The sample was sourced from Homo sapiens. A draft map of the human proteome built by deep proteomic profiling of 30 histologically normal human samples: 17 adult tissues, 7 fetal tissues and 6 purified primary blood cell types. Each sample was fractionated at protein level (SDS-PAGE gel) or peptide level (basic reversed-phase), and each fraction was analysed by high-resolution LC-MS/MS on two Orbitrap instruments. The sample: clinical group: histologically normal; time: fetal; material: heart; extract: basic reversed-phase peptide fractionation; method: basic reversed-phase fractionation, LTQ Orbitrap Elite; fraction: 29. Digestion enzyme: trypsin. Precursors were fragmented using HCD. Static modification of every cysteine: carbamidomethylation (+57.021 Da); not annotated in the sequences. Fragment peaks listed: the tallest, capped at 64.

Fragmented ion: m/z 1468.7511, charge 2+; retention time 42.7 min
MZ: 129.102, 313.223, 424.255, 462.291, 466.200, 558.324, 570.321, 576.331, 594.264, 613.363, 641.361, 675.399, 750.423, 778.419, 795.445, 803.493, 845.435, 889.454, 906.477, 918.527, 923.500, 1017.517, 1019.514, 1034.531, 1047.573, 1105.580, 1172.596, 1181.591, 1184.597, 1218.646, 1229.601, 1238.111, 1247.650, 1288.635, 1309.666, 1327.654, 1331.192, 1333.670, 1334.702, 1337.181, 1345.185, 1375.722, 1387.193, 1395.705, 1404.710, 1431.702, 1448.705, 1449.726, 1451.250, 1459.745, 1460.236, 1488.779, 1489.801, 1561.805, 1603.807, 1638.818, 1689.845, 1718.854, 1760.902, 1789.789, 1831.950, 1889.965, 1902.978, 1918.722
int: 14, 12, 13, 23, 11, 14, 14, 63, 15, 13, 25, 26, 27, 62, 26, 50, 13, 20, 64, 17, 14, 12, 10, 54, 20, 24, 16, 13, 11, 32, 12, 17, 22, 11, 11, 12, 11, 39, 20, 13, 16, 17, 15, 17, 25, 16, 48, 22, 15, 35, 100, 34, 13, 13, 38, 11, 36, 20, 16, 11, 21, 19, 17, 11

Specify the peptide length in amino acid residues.
26 amino acid residues.

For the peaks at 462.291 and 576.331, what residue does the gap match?
The spacing of 114.040 matches asparagine (N), whose residue mass is 114.043.

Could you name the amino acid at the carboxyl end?
Lysine, symbol K.

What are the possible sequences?
- KALQEAHQQALDDLQAEEDKVNTLTK | 0.99

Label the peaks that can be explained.
129.102 → y1-H2O
313.223 → b3
424.255 → b4-NH3
462.291 → y4
558.324 → y5-H2O
570.321 → b5
576.331 → y5
613.363 → a6
641.361 → b6
675.399 → y6
750.423 → a7
778.419 → b7
803.493 → y7
845.435 → b15^2
889.454 → b8-NH3
906.477 → b8
918.527 → y8
1017.517 → b9-NH3
1034.531 → b9
1047.573 → y9
1105.580 → b10
1172.596 → b21-NH3^2
1218.646 → b11
1229.601 → b22-NH3^2
1238.111 → b22^2
1247.650 → y11
1288.635 → b23^2
1333.670 → b12
1345.185 → b24^2
1375.722 → y12
1387.193 → b25-NH3^2
1395.705 → b25^2
1404.710 → y25^2
1431.702 → b13-NH3
1448.705 → b13
1459.745 → parent-H2O^2
1460.236 → parent-NH3^2
1488.779 → y13
1561.805 → b14
1603.807 → y14
1689.845 → b15
1718.854 → y15
1760.902 → b16
1831.950 → y16
1889.965 → b17
1902.978 → y17

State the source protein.
Myosin-7 (MYH7, P12883), residues 997 to 1022.

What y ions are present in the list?
y4, y5, y6, y7, y8, y9, y11, y12, y13, y14, y15, y16, y17 and y25.

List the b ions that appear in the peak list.
b3, b5, b6, b7, b8, b9, b10, b11, b12, b13, b14, b15, b16, b17, b22, b23, b24 and b25.